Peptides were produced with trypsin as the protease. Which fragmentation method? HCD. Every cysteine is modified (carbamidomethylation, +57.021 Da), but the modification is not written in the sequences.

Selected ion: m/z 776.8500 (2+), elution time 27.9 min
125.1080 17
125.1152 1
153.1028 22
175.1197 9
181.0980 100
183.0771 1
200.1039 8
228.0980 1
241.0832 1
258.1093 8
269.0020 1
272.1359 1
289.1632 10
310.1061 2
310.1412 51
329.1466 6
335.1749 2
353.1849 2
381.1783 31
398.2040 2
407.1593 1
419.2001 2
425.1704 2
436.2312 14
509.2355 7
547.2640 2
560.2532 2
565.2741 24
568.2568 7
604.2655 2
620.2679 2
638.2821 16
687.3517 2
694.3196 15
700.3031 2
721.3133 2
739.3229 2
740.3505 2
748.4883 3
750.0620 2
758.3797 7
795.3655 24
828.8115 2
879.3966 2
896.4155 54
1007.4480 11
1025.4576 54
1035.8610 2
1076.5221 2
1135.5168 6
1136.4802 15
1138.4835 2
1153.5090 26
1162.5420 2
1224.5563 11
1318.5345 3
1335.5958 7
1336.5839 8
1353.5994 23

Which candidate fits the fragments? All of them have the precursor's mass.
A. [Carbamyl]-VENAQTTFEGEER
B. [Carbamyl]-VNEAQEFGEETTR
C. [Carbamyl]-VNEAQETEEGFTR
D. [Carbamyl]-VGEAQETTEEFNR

Answer D: [Carbamyl]-VGEAQETTEEFNR.

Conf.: 0.99
Identified fragments:
175.1197 → y1
289.1632 → y2
436.2312 → y3
565.2741 → y4
694.3196 → y5
795.3655 → y6
896.4155 → y7
1025.4576 → y8
1153.5090 → y9
1224.5563 → y10
1353.5994 → y11
200.1039 → b2
329.1466 → b3
272.1359 → y2-NH3
547.2640 → y4-H2O
879.3966 → y7-NH3
1007.4480 → y8-H2O
1135.5168 → y9-H2O
1136.4802 → y9-NH3
568.2568 → y9-H2O^2
604.2655 → y10-NH3^2
1335.5958 → y11-H2O
258.1093 → QE internal